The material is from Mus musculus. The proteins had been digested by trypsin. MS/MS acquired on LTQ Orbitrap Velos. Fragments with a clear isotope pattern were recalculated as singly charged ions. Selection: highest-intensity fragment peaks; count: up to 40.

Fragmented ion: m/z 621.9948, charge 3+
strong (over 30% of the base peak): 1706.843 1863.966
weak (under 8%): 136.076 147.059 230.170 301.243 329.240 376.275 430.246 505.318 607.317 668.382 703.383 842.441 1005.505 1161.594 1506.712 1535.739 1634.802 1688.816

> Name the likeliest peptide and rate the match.
[TMT6plex]-VTASDRYC[Propionamide]YEK[TMT6plex]
Probability correct: 99%

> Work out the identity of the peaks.
1863.966 = prec | 230.170 = intact tag | 1535.739 = y(10) | 1161.594 = y(6) | 1005.505 = y(5) | 668.382 = y(3) | 136.076 = imm. Y | 376.275 = y(1) | 329.240 = b(1) | 703.383 = b(5) | 505.318 = y(2) | 430.246 = b(6)²⁺ | 301.243 = a(1)

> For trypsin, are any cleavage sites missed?
The missed-cleavage count is 1, with no cut after R6.